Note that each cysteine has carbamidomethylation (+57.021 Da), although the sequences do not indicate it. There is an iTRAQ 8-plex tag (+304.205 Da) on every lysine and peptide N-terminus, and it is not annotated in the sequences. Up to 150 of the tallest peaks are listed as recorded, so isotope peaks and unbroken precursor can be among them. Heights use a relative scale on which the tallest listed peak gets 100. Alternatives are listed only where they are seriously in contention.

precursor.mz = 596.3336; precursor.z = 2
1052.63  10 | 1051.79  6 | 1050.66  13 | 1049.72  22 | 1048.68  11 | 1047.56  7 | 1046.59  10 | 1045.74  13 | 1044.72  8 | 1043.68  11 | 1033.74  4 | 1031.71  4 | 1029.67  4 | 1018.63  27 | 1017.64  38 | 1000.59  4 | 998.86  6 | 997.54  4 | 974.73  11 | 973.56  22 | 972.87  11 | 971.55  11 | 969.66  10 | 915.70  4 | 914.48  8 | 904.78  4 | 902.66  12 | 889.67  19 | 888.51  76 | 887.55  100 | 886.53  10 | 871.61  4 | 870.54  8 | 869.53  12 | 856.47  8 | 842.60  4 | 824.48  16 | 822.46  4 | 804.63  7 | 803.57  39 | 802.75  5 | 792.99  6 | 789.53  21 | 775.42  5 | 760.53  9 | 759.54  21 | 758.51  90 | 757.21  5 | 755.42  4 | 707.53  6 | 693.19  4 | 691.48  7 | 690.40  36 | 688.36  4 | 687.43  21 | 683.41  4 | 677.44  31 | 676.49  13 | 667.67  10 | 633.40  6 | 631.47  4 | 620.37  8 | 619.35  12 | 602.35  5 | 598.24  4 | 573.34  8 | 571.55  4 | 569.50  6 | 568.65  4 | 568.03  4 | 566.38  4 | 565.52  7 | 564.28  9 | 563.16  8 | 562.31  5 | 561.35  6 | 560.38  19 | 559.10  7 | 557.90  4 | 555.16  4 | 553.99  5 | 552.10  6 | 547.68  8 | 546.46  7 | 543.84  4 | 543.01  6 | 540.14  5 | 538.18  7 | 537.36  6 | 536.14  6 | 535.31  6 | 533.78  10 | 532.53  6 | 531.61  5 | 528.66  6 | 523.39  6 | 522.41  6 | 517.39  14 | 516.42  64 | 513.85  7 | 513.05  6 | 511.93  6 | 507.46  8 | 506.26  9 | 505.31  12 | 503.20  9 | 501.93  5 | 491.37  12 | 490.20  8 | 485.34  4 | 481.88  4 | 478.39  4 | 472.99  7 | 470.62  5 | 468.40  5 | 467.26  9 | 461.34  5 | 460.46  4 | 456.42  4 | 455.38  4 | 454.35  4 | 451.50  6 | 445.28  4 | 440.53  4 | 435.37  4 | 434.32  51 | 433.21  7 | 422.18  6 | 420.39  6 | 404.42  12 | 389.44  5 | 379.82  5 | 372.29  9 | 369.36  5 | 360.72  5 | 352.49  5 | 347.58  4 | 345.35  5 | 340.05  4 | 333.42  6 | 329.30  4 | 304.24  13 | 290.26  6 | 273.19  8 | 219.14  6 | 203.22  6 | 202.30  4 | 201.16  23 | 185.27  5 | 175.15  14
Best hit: EANAIVDR
Reliability: 0.99
Molecular formula: C43[13C]7H86N15[15N]O17
Calculated mass: 1190.6562 Da
Precursor error: -3.0 ppm
Peaks accounted for: y1 175.15, y2 290.26, y5 573.34, y6 687.43, y7 758.51, b1 434.32, b2 505.31, b3 619.35, b4 690.40, b5 803.57, b6 902.66, b7 1017.64, y2-NH3 273.19, y3-NH3 372.29, y4-NH3 485.34, b3-NH3 602.35, b7-NH3 1000.59, b1 iso1 435.37, y6 iso1 688.36, b4 iso1 691.48, y7 iso1 759.54, b5 iso1 804.63, b7 iso1 1018.63

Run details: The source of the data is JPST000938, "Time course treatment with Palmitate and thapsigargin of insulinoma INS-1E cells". The sample was prepared from Rattus rattus. Proteins digested, iTRAQ 8-plex labelled, pooled, fractionated by liquid chromatography (fractions each run separately), analysed by LC-MS/MS on LTQ Orbitrap Velos. Sample conditions: material: INS-1E insulinoma cells; strain: INS-1E. Cleaved with trypsin. Instrument: LTQ Orbitrap Velos; fragmentation: CID. Low-resolution MS/MS; allow 0.5 m/z on fragment masses.